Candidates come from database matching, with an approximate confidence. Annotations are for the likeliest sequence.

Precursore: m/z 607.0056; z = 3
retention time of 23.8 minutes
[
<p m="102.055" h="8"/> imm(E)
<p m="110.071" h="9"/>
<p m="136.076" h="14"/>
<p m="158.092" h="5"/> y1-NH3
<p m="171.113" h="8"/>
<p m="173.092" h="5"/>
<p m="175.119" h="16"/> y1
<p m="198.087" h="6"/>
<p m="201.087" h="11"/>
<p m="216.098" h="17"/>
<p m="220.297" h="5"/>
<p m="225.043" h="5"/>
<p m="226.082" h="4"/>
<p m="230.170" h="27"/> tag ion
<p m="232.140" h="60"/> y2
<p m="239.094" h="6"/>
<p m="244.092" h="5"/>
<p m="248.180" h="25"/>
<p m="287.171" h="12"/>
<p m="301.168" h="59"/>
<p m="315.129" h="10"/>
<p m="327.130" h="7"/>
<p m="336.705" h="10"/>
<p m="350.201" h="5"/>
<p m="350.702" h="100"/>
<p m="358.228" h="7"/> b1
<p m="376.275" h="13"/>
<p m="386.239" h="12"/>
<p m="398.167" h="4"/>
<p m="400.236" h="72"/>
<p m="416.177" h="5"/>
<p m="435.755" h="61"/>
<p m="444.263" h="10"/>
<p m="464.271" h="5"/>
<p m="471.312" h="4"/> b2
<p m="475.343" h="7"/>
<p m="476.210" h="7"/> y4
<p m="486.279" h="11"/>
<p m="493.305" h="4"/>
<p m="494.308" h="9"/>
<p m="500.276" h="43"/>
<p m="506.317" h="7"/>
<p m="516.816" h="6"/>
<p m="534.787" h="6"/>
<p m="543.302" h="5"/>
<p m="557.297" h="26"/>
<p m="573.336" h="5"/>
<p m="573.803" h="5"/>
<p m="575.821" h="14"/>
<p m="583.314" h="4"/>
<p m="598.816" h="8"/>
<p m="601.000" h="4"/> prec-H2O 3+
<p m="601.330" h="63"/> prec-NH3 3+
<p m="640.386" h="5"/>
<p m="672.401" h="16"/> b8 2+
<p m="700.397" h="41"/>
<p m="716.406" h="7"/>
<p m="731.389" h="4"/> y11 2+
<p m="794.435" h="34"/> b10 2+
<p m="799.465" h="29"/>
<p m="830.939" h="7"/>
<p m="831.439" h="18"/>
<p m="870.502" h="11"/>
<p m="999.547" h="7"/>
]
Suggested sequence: [+229.1629]-QLASLEK[+229.1629]DEDGR
Assignment confidence: 90%
PTMs: a TMT 6/10/11-plex tag on the N-terminus and a TMT 6/10/11-plex tag on K7; Intensity explained: 24%; Bonds covered: 5 of 11; Neutral mass: 1817.995 Da

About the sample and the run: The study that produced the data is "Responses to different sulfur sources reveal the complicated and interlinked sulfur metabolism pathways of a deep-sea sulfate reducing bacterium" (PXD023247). The sample analysed here came from Oceanidesulfovibrio marinus. The sample: run type: fraction series; strain: CS1; material: cells. Cleavage enzyme: trypsin. Mass spectrometer: Q Exactive Plus. Fragmentation method: HCD.